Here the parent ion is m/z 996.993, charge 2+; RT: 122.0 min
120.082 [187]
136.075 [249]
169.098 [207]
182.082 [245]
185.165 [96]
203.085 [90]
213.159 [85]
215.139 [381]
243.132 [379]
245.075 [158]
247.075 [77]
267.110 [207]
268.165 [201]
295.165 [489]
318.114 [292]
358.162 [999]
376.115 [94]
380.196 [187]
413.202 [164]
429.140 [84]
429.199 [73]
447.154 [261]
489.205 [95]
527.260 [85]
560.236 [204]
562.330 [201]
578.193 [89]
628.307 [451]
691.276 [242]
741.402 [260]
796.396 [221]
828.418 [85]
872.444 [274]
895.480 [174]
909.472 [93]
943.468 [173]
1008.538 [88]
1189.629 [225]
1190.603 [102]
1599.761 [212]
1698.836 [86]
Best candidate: IEDMAMLTFLHEPAVLY
Match confidence: confident, 99%
Formula: C92H141N19O26S2 | Calculated monoisotopic mass: 1991.9737 Da | Explained intensity: 73% | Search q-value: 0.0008 | Neutral mass: 1991.971 Da | Specificity: one end was not made by the enzyme | Stretches of unproven order: I1-E2, T8-L10, H11-E12, P13-A14
What each peak is: 182.082 [y1] | 295.165 [y2] | 562.330 [y5] | 828.418 [y7] | 1189.629 [y10] | 243.132 [b2] | 358.162 [b3] | 489.205 [b4] | 560.236 [b5] | 691.276 [b6] | 1599.761 [b14] | 1698.836 [b15] | 215.139 [a2] | 169.098 [int PA] | 185.165 [int VL-CO] | 203.085 [int MA] | 213.159 [int VL] | 245.075 [int ED] | 247.075 [int DM] | 267.110 [int HE] | 268.165 [int PAV] | 318.114 [int DMA] | 380.196 [int LHE] | 447.154 [int EDMA] | 527.260 [int FLHE] | 120.082 [F immonium] | 136.075 [Y immonium]

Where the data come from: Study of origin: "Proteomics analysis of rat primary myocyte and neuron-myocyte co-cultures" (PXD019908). The material is from Rattus norvegicus. The sample: material: neonatal cardiomyocyte and sympathetic neuron co-culture cells; treatment: co-culture with sympathetic stellate neurons. Digestion protease: trypsin. MS/MS acquired on Q Exactive.